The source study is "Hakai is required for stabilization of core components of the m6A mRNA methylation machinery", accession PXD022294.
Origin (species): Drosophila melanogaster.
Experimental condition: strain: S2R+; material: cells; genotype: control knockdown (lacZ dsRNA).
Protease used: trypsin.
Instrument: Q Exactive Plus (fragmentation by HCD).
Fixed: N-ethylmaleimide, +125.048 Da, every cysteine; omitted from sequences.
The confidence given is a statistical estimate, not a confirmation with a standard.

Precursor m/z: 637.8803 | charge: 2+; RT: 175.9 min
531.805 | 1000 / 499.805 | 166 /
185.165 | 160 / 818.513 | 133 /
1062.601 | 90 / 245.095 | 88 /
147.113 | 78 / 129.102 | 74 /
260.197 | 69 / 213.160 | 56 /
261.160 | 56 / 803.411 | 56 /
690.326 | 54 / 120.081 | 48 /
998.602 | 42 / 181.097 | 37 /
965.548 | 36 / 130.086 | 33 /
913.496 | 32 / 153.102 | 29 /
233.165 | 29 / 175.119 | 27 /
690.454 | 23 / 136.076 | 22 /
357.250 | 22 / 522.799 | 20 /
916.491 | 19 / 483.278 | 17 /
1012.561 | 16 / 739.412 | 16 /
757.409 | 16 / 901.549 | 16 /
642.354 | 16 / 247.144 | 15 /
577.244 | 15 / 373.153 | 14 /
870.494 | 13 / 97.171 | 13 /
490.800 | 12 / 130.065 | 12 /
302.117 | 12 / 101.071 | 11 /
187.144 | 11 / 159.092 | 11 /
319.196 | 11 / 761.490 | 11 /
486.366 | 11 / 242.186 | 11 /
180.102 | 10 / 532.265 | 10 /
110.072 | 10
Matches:
1. LVPM[Oxidation]GAGFLILK, probability 0.99
Modified residues: oxidation on M4
Error: -0.6 ppm
Bonds covered: 8 of 11
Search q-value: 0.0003
Neutral mass: 1273.746 Da
Identified fragments: y1 at 147.113 | y2 at 260.197 | y4 at 486.366 | y6 at 690.454 | y7 at 761.490 | y8 at 818.513 | y9 at 965.548 | y9++ at 483.278 | y10 at 1062.601 | y10++ at 531.805 | b2 at 213.160 | y1-H2O at 129.102 | y1-NH3 at 130.086 | y2-H2O at 242.186 | y9-CH4SO at 901.549 | y10-CH4SO at 998.602 | y10-CH4SO++ at 499.805 | a2 at 185.165 | internal FL-CO at 233.165 | internal PM[Oxidation] at 245.095 | internal FL at 261.160 | internal PM[Oxidation]G at 302.117 | internal PM[Oxidation]GA at 373.153 | internal PM[Oxidation]GAGF at 577.244 | imm F at 120.081